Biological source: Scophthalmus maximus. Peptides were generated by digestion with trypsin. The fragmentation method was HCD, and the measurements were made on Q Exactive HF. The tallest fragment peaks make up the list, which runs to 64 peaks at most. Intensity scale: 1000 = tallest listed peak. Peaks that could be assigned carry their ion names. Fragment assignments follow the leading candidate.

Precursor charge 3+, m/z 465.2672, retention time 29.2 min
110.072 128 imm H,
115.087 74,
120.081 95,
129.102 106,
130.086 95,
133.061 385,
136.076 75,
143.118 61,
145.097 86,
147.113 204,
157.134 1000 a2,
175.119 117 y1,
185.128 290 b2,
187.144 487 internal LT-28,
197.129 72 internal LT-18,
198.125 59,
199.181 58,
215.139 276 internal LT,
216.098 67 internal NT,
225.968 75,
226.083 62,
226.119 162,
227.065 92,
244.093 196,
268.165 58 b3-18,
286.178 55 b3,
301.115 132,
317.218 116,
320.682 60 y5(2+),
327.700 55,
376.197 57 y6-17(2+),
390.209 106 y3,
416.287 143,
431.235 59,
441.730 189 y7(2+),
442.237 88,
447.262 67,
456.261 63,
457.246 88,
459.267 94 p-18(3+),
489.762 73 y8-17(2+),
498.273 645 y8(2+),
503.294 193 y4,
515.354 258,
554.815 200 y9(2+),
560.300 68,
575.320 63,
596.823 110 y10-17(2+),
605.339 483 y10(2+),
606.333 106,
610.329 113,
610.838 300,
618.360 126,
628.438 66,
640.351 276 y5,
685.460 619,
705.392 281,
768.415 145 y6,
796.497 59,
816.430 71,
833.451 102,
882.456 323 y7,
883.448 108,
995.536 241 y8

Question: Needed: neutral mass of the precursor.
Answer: Result 1392.780 Da; calc: (m/z − 1.00728) × 3.

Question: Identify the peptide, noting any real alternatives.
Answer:
* ALTILNQHLNTR | 99%
Probably mixed in: DQGIVVGIK (2+), giving y1 147.113, b2 244.093, b3 301.115, y3 317.218, y4 416.287, y5 515.354, y6 628.438, y7 685.460